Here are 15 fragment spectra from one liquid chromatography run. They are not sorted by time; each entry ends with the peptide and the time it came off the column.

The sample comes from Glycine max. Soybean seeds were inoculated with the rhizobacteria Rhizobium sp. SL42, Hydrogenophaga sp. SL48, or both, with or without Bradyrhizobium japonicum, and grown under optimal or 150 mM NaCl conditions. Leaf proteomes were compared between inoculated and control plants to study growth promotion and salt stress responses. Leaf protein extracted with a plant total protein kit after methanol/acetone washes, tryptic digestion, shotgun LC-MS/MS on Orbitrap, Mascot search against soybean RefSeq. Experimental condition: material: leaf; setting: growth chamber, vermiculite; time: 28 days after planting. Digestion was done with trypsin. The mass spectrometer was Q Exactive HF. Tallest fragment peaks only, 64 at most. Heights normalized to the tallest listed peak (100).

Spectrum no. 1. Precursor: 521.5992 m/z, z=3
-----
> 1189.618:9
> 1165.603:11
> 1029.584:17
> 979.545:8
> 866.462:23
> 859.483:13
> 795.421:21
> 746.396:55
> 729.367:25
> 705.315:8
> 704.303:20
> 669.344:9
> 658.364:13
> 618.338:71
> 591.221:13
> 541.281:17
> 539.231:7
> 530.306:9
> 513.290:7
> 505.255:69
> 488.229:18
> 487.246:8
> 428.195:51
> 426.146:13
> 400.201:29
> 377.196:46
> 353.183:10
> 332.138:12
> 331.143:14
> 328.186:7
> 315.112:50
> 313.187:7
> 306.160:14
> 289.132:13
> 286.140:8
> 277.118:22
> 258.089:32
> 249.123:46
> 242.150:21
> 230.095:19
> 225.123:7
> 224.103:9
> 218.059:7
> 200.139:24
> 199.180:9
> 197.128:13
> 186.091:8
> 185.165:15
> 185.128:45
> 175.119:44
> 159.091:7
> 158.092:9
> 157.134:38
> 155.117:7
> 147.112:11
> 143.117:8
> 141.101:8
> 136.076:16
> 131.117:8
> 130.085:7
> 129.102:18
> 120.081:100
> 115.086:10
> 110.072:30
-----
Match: FEPC[+57.0215]GLIQLQAMR
Confidence: near certain
Fragment annotation:
120.08 immonium F
618.34 y5
505.26 y4
746.40 y6
428.20 internal PC[+57.0215]GL
315.11 internal PC[+57.0215]G
249.12 a2
377.20 y3
175.12 y1
258.09 internal PC[+57.0215]
729.37 y6-NH3
277.12 b2
242.15 internal IQ
704.30 b6
230.10 internal PC[+57.0215]-CO
488.23 y4-NH3
541.28 internal PC[+57.0215]GLI
1029.58 y9
306.16 y2
331.14 internal C[+57.0215]GL
289.13 y2-NH3
591.22 b5
859.48 y7
1189.62 y10
158.09 y1-NH3
487.25 y4-H2O
218.06 internal C[+57.0215]G
313.19 internal LQA
Elution time: 107.9 minutes

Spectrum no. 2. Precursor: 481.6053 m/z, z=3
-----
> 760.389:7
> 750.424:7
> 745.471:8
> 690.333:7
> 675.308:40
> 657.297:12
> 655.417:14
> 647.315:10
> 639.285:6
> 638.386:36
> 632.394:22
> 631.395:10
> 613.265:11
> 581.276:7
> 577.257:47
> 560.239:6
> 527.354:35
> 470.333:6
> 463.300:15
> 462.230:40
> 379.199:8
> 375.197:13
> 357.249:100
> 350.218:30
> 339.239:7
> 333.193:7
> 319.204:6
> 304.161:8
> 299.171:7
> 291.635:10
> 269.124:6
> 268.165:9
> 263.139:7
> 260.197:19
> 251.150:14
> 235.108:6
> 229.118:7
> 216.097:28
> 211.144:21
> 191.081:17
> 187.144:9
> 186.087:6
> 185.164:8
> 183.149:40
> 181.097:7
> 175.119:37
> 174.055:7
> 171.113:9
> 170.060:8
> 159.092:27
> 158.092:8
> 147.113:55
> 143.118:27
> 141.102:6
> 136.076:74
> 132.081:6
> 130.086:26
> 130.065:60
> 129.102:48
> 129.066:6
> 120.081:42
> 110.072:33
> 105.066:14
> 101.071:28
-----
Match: KWDTSGLQGLPLK
Confidence: near certain
Fragment annotation:
357.25 y3
147.11 y1
129.10 y1-H2O
675.31 b6
638.39 y6-NH3
527.35 y5
101.07 immonium Q
159.09 immonium W
130.09 y1-NH3
260.20 y2
655.42 y6
657.30 b6-H2O
647.32 a6
268.17 internal GLP
158.09 b2++
299.17 internal GLQ
339.24 y3-H2O
470.33 y4
Likely interfering peptide: LVHLWTLDSAER/3 at m/z 480.59, with y1 175.12, y2 304.16, b3 350.22, y3 375.20, y4 462.23, b4 463.30, y5 577.26, b6 750.42
Elution time: 95.7 minutes

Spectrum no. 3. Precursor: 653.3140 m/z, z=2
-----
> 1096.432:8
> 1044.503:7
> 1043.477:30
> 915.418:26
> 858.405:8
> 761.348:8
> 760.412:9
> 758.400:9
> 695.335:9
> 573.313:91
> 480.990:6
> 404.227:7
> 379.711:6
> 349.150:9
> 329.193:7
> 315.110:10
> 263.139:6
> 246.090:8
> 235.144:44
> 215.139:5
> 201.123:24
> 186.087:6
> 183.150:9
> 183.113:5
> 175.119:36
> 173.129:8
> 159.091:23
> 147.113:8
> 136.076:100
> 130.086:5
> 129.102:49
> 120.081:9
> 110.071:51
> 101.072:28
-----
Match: YVQGYYQASAR
Confidence: near certain
Fragment annotation:
136.08 immonium Y
235.14 a2
175.12 y1
1043.48 y9
101.07 immonium Q
915.42 y8
695.34 y6
349.15 internal QGY
858.41 y7
404.23 y4
263.14 b2
Elution time: 53.2 minutes

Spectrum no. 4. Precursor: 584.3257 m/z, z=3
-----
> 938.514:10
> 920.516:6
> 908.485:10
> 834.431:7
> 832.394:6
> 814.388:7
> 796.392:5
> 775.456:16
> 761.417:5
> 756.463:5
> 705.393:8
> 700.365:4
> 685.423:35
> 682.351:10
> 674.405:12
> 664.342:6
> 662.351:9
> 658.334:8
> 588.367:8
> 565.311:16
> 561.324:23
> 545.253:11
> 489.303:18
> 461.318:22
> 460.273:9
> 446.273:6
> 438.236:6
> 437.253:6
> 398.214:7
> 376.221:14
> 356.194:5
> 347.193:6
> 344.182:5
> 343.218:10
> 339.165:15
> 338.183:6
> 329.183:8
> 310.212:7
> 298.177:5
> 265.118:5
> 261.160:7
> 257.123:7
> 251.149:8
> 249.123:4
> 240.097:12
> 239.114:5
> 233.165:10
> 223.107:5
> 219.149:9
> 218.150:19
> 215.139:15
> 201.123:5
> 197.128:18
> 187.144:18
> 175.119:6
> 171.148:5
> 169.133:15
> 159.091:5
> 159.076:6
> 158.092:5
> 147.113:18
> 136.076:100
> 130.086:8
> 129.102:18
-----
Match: QQVVSGTLYTITLEAK
Confidence: near certain
Fragment annotation:
136.08 immonium Y
561.32 y5
218.15 y2
129.10 y1-H2O
147.11 y1
187.14 internal TL-CO
197.13 internal TL-H2O
775.46 y7
339.17 b3-NH3
215.14 internal TL
240.10 b2-NH3
674.41 y6
682.35 b7-H2O
938.51 y8
460.27 y4
130.09 y1-NH3
329.18 y3-H2O
257.12 b2
920.52 y8-H2O
438.24 b4-NH3
159.08 internal GT
437.25 b4-H2O
338.18 b3-H2O
347.19 y3
356.19 b3
239.11 b2-H2O
344.18 internal TLE
201.12 y2-NH3
265.12 internal YT
700.37 b7
Likely interfering peptide: IHFM[+15.9949]LSSYAPVISAAK/3 at m/z 584.31, with b2 251.15, y4 376.22, y5 489.30, b4 545.25, y6 588.37, b5 658.33, y7 685.42, y8 756.46
Elution time: 104.4 minutes

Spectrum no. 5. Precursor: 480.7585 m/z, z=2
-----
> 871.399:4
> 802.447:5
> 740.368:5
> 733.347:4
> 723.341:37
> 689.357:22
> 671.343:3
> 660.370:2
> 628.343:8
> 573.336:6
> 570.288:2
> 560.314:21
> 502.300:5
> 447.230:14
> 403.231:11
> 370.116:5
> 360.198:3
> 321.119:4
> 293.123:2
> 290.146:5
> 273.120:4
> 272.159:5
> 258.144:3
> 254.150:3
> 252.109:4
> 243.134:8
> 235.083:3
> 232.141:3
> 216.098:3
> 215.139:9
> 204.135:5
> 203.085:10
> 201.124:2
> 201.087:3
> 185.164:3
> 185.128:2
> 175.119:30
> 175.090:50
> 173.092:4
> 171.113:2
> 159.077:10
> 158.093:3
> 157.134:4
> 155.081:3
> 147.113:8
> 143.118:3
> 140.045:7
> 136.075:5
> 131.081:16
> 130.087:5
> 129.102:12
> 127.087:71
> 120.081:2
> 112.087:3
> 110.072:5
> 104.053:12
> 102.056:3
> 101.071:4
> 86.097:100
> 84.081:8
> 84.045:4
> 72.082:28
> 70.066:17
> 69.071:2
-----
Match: SAIELSQGR
Confidence: near certain
Fragment annotation:
86.10 immonium L/I
175.12 y1
689.36 y6
560.31 y5
131.08 a2
447.23 y4
159.08 b2
802.45 y7
272.16 b3
273.12 internal SQG
84.05 immonium E-H2O
101.07 immonium Q
112.09 immonium R-NH3
158.09 y1-NH3
360.20 y3
671.34 y6-H2O
232.14 y2
102.06 immonium E
254.15 b3-H2O
Elution time: 51.6 minutes

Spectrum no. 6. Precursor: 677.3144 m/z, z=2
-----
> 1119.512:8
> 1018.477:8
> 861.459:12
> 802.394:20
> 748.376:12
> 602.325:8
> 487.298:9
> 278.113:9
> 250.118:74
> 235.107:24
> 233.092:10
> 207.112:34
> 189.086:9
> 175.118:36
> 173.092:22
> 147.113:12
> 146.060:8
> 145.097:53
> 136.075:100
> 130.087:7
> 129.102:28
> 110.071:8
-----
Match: YATSEEADQAIR
Confidence: near certain
Fragment annotation:
136.08 immonium Y
145.10 internal AT-CO
175.12 y1
207.11 a2
235.11 b2
173.09 internal AT
487.30 y4
189.09 internal TS
1018.48 y9
602.33 y5
Elution time: 53.7 minutes

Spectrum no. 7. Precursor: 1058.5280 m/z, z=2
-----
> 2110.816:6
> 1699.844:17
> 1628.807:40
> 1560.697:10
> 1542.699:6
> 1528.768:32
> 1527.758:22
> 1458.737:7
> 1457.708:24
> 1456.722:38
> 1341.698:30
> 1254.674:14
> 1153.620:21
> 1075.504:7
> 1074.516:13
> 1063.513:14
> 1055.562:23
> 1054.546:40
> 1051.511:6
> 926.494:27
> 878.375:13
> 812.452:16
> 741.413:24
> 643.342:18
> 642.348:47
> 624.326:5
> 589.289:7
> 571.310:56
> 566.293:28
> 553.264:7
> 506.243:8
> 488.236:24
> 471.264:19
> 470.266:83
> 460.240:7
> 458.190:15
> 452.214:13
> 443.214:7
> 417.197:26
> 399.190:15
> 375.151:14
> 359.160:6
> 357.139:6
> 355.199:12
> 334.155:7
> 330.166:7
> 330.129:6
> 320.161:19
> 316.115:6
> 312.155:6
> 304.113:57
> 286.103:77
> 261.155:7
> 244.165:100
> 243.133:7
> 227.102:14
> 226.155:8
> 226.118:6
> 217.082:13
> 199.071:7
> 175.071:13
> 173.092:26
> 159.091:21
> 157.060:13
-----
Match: SSELATADSTVQNAVATPEPK
Confidence: near certain
Fragment annotation:
244.17 y2
470.27 y4
286.10 b3-H2O
304.11 b3
571.31 y5
642.35 y6
1054.55 y10
1628.81 y16
1456.72 y14
1528.77 y15 13C
1341.70 y13
926.49 y9
417.20 b4
173.09 internal AT
741.41 y7
488.24 b5
1527.76 y15
1153.62 y11
1699.84 y17
812.45 y8
399.19 b4-H2O
227.10 internal PE
1254.67 y12
375.15 internal TADS
175.07 b2
217.08 internal SE
157.06 b2-H2O
355.20 y3-H2O
226.16 y2-H2O
243.13 internal EL
199.07 internal SE-H2O
589.29 b6
330.17 internal SEL
460.24 a5
312.16 internal SEL-H2O
624.33 y6-H2O
Elution time: 88.1 minutes

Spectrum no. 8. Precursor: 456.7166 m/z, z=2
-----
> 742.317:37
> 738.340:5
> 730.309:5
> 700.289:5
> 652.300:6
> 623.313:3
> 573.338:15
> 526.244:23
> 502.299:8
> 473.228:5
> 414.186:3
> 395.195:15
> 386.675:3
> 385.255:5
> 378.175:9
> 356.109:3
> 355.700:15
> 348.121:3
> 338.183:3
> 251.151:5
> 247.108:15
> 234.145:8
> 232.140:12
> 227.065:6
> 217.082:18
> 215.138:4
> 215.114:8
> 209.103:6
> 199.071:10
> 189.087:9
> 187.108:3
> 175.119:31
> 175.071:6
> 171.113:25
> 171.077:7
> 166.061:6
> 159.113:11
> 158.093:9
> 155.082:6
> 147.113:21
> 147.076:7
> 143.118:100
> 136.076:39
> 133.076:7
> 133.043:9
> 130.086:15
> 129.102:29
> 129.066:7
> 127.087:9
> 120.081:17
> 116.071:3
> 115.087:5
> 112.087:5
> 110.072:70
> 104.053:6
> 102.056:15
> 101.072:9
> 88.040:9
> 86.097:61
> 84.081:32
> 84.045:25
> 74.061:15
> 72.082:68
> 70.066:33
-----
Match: AVSEMYGR
Confidence: very likely
Fragment annotation:
143.12 a2
72.08 immonium V
136.08 immonium Y
742.32 y6
175.12 y1
84.05 immonium E-H2O
171.11 b2
526.24 y4
102.06 immonium E
232.14 y2
378.18 y3-NH3
158.09 y1-NH3
215.11 y2-NH3
104.05 immonium M
112.09 immonium R-NH3
348.12 internal SEM
Elution time: 45.0 minutes

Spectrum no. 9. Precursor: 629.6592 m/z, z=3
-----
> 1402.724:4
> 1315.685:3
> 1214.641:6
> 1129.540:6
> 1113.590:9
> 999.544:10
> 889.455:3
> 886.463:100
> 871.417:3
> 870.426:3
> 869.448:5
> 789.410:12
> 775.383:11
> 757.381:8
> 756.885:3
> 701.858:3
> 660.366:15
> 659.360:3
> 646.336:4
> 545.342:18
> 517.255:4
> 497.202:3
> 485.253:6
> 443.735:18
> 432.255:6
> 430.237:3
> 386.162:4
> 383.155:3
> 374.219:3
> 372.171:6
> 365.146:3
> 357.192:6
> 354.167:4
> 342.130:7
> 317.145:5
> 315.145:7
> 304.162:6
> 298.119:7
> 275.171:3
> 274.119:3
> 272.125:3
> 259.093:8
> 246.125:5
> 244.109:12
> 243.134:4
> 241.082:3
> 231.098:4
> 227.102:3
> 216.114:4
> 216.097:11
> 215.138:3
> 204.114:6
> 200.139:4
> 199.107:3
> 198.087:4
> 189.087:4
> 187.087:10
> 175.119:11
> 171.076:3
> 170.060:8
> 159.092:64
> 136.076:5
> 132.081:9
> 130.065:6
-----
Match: LGWQSTTNLPEDLKER
Confidence: near certain
Fragment annotation:
886.46 y7
159.09 immonium W
545.34 y4
443.74 y7++
660.37 y5
244.11 internal GW
789.41 y6
175.12 y1
216.10 internal QS
999.54 y8
1113.59 y9
757.38 y13-NH3++
315.15 internal WQ
342.13 internal PED
357.19 b3
1214.64 y10
432.26 y3
304.16 y2
485.25 b4
317.15 internal QST
869.45 y7-NH3
216.11 internal GW-CO
198.09 internal QS-H2O
1402.72 y12
189.09 internal ST
1315.69 y11
199.11 internal PE-CO
701.86 y12++
227.10 internal PE
756.89 y13-H2O++
171.08 internal ST-H2O
Elution time: 92.6 minutes

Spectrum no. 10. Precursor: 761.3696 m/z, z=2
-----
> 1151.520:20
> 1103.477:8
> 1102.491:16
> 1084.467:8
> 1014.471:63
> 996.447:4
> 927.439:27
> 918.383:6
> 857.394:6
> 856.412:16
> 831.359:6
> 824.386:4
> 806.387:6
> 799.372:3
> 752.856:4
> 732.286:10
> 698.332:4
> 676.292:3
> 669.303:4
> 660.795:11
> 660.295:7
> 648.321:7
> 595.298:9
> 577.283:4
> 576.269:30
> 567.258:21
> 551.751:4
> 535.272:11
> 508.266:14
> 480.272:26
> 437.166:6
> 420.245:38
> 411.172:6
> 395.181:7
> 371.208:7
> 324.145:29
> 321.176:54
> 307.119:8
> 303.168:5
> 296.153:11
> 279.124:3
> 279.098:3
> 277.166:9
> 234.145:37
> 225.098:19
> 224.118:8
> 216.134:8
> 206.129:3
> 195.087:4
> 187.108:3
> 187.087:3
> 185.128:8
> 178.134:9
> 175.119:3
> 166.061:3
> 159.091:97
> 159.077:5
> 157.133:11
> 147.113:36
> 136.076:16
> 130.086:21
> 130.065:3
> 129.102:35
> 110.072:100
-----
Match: LAWHSAGTYDVSSK
Confidence: near certain
Fragment annotation:
110.07 immonium H
159.09 immonium W
1014.47 y10
321.18 y3
420.25 y4
234.15 y2
147.11 y1
129.10 y1-H2O
576.27 y11++
324.15 internal WH
927.44 y9
480.27 a4
567.26 y11-H2O++
130.09 y1-NH3
1151.52 y11
225.10 internal HS
136.08 immonium Y
1102.49 b10
508.27 b4
296.15 internal WH-CO
660.80 y12-NH3++
535.27 y5
157.13 a2
595.30 b5
216.13 y2-H2O
185.13 b2
395.18 internal AWH
648.32 b6-H2O
371.21 b3
806.39 b8-H2O
437.17 internal GTYD
303.17 y3-H2O
159.08 internal SA
698.33 y6
752.86 precursor-NH3++
577.28 b5-H2O
551.75 b10++
669.30 y12++
187.11 internal VS
279.10 internal YD
Elution time: 67.8 minutes

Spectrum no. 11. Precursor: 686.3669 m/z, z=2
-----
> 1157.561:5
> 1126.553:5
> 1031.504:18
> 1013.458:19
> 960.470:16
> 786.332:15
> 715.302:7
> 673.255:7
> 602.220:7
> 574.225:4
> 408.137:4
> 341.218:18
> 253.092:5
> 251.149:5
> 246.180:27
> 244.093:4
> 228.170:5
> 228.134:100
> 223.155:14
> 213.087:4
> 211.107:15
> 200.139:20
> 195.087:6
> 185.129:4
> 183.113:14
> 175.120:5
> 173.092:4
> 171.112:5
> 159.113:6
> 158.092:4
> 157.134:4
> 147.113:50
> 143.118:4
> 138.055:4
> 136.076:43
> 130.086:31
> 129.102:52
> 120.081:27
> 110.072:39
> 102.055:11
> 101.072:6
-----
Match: INLAGHDEYIVK
Confidence: near certain
Fragment annotation:
228.13 b2
129.10 y1-H2O
147.11 y1
136.08 immonium Y
110.07 immonium H
130.09 y1-NH3
246.18 y2
200.14 a2
1013.46 b9
341.22 b3
1031.50 y9
960.47 y8
211.11 b2-NH3
102.06 immonium E
195.09 internal GH
228.17 y2-H2O
1126.55 b10
253.09 internal HD
408.14 internal DEY
185.13 internal LA
157.13 internal LA-CO
Elution time: 75.8 minutes

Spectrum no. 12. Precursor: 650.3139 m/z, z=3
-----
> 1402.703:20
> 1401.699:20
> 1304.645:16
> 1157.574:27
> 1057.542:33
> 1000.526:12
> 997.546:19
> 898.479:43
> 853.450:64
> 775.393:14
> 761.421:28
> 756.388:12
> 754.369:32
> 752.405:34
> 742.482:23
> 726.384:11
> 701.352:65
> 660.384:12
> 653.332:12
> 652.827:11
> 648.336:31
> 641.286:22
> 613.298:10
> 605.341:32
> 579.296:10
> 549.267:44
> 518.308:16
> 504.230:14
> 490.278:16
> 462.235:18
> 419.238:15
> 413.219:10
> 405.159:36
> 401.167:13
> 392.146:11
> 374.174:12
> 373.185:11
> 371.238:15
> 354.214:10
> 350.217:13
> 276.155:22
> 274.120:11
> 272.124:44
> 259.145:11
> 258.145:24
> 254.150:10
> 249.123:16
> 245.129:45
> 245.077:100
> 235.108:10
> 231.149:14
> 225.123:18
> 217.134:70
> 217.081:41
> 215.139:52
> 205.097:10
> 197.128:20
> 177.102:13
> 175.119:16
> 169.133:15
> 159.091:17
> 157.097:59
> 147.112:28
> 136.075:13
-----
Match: GVDEFPFC[+57.0215]VHLVSWEK
Confidence: near certain
Fragment annotation:
701.35 y11++
157.10 b2
272.12 b3
549.27 y4
898.48 y7
405.16 internal PFC[+57.0215]
754.37 internal PFC[+57.0215]VHL
648.34 y5
147.11 y1
761.42 y6
1157.57 y9
258.15 y2-H2O
276.16 y2
641.29 internal PFC[+57.0215]VH
1402.70 y11 13C
1401.70 y11
997.55 y8
462.24 y3
159.09 immonium W
1304.65 y10
504.23 internal PFC[+57.0215]V
401.17 b4
350.22 internal VHL
653.33 y10++ 13C
374.17 internal EFP
373.19 internal VSW
392.15 internal DEF
652.83 y10++
579.30 y9++
Elution time: 117.3 minutes

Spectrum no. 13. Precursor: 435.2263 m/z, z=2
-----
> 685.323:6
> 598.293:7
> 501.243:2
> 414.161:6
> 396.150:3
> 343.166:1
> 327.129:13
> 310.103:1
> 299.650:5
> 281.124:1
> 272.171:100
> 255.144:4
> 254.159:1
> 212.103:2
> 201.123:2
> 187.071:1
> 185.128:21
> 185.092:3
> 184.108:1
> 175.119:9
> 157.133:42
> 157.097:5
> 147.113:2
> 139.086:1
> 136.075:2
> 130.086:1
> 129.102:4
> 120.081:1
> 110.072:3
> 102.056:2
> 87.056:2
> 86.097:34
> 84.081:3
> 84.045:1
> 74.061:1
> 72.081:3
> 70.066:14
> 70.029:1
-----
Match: ALSPNDPR
Confidence: near certain
Fragment annotation:
272.17 y2
157.13 a2
86.10 immonium L/I
185.13 b2
70.07 immonium P
327.13 internal PND
175.12 y1
685.32 y6
414.16 internal SPND
299.65 y5++
157.10 internal SP-CO
255.14 y2-NH3
185.09 internal SP
501.24 y4
201.12 internal LS
87.06 immonium N
212.10 internal PN
184.11 internal PN-CO
343.17 y6++
254.16 y2-H2O
Elution time: 38.3 minutes

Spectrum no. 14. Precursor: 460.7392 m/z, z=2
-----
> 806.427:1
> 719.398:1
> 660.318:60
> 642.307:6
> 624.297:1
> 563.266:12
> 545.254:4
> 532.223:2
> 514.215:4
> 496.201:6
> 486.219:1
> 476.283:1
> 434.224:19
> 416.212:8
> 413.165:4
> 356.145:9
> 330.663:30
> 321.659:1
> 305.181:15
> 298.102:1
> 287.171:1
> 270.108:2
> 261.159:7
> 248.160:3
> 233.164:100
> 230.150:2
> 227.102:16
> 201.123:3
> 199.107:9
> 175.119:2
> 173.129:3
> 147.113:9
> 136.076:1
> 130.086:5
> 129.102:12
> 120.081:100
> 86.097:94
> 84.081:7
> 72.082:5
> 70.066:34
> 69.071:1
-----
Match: FIPEEGTK
Confidence: near certain
Fragment annotation:
120.08 immonium F
233.16 a2
86.10 immonium L/I
660.32 y6
70.07 immonium P
330.66 y6++
434.22 y4
227.10 internal PE
305.18 y3
563.27 y5
129.10 y1-H2O
356.15 internal PEE
147.11 y1
199.11 internal PE-CO
416.21 y4-H2O
261.16 b2
84.08 immonium K-NH3
642.31 y6-H2O
130.09 y1-NH3
514.22 internal PEEGT
413.17 internal PEEG
545.25 y5-H2O
248.16 y2
230.15 y2-H2O
321.66 y6-H2O++
287.17 y3-H2O
Elution time: 47.6 minutes

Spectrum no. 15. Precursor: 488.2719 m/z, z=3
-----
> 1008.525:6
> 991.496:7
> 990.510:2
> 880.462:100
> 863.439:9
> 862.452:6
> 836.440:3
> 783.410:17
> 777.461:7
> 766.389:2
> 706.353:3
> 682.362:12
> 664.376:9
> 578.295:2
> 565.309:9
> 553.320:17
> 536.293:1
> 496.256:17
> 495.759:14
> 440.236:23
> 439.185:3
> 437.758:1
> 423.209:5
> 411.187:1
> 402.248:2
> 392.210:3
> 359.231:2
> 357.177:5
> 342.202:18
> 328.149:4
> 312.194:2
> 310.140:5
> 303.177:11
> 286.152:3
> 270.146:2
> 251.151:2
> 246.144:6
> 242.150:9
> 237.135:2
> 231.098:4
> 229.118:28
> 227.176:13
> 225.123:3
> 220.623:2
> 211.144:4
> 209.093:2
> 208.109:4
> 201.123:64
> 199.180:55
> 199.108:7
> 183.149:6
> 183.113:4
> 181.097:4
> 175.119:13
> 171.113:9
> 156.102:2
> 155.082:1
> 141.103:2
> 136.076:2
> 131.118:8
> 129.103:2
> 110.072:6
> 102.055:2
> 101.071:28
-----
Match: ILDIQPTEIHQR
Confidence: near certain
Fragment annotation:
880.46 y7
201.12 internal LD-CO
199.18 a2
229.12 internal LD
101.07 immonium Q
440.24 y3
342.20 b3
783.41 y6
553.32 y4
496.26 y8-NH3++
495.76 y8-H2O++
175.12 y1
227.18 b2
682.36 y5
303.18 y2
242.15 internal IQ
863.44 y7-NH3
991.50 y8-NH3
1008.53 y8
110.07 immonium H
862.45 y7-H2O
423.21 y3-NH3
357.18 internal DIQ
310.14 internal PTE-H2O
328.15 internal PTE
231.10 internal TE
706.35 internal PTEIHQ
392.21 y6++
286.15 y2-NH3
578.30 internal PTEIH
220.62 y3++
251.15 internal IH
766.39 y6-NH3
990.51 y8-H2O
102.06 immonium E
536.29 y4-NH3
Likely interfering peptide: TPLVYLNR/2 at m/z 488.28, with b2 199.11, b3 312.19, y3 402.25, y4 565.31, y5 664.38, y6 777.46
Elution time: 76.5 minutes